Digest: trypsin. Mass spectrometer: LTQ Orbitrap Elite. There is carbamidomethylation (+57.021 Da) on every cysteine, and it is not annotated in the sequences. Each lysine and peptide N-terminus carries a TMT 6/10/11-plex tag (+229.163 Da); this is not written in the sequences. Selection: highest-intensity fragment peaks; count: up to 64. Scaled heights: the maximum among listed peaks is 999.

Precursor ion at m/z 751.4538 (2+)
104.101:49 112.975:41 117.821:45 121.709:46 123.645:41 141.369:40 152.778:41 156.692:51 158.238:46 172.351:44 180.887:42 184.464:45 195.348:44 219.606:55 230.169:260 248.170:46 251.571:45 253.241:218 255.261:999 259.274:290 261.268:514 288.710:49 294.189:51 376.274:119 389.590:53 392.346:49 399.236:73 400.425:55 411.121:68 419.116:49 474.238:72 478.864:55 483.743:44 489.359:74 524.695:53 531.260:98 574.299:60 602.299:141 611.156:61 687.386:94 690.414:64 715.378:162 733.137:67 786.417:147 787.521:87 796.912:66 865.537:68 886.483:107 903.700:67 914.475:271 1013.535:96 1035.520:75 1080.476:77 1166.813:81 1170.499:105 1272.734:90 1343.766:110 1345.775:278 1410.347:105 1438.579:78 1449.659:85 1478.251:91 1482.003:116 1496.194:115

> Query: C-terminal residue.
K, that is, lysine.

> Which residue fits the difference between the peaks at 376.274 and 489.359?
The distance between the peaks is 113.085, which fits the residue mass of leucine or isoleucine (L/I), 113.084.

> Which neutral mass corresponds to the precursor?
Mass (neutral) 1500.893 Da, computed as (m/z − 1.00728) × 2.

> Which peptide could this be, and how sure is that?
EDGAIAQVLK, 0.99

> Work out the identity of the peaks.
{"tag ion": 230.169, "y1": 376.274, "b2": 474.238, "y2": 489.359, "b3": 531.260, "a4": 574.299, "b4": 602.299, "a5": 687.386, "b5": 715.378, "b6": 786.417, "y5": 787.521, "a7": 886.483, "b7": 914.475, "b8": 1013.535}

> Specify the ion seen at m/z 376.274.
m/z 376.274: y1, the last residue (K), charge 1+.

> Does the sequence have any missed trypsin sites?
Zero.

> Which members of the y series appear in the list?
y1, y2 and y5.

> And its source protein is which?
Neuronal alpha-2 acetylcholine receptor subunit (AM593_02449, A0A3R5Q3C2), residues 30 to 39.